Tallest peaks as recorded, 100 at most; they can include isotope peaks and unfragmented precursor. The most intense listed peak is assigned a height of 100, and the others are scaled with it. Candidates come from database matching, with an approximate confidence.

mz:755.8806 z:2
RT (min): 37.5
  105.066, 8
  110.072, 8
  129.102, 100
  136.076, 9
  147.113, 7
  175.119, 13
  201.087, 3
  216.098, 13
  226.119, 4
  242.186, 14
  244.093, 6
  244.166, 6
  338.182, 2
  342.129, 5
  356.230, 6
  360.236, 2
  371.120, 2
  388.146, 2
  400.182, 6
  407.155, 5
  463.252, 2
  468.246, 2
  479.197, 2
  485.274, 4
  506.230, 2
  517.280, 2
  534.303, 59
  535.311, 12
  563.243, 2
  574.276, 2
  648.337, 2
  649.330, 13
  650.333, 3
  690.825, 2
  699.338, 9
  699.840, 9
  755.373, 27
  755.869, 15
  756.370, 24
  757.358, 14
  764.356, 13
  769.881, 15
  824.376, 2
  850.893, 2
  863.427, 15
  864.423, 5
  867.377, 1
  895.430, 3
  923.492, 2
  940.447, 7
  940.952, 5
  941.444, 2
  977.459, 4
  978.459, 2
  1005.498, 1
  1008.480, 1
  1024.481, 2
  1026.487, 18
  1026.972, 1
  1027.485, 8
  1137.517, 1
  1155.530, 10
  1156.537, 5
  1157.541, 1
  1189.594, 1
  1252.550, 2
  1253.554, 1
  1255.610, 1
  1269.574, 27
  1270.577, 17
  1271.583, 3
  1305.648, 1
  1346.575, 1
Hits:
1. LKNEYVDDPVYR [99%]
Modifications: none
Molecular formula: C68H103N17O22
Monoisotopic mass: 1509.7464 Da
Mass error: +0.2 ppm
Backbone bonds with an ion: 10 of 11
From protein: Lysine-specific demethylase 4C (Kdm4c, Q8VCD7)
Protein positions: 1028-1039
Observed mass: 1509.747 Da
Ions assigned: y1 +R = 175.119, y2 +Y = 338.182, y4 +PV = 534.303, y5 +D = 649.330, y6 +D = 764.356, y7 +V = 863.427, y8 +Y = 1026.487, y9 +E = 1155.530, y10 +N = 1269.574, y11 2+ +K = 699.338, b2 +LK = 242.186, b3 +N = 356.230, b4 +E = 485.274, b5 +Y = 648.337, b8 +VDD = 977.459, y4-NH3 = 517.280, y8-H2O = 1008.480, y9-H2O = 1137.517, y10-NH3 = 1252.550, y11-NH3 2+ = 690.825, b4-NH3 = 468.246, int. NE-CO = 216.098, int. NE = 244.093, int. NEY = 407.155, imm Y = 136.076, y4 isotope = 535.311, y5 isotope = 650.333, y11 2+ isotope = 699.840, y7 isotope = 864.423, b8 isotope = 978.459, y8 isotope = 1027.485, y9 isotope = 1156.537, y9 2nd isotope = 1157.541, y10-NH3 isotope = 1253.554, y10 isotope = 1270.577, y10 2nd isotope = 1271.583

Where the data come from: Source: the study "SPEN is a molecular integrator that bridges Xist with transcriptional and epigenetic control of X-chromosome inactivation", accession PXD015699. Sample species: Mus musculus. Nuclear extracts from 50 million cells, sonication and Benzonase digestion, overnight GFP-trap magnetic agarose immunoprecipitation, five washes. Experimental condition: material: nuclear extract; extract: GFP-trap immunoprecipitate. The sample was digested using trypsin. Acquisition: HCD on Q Exactive HF-X.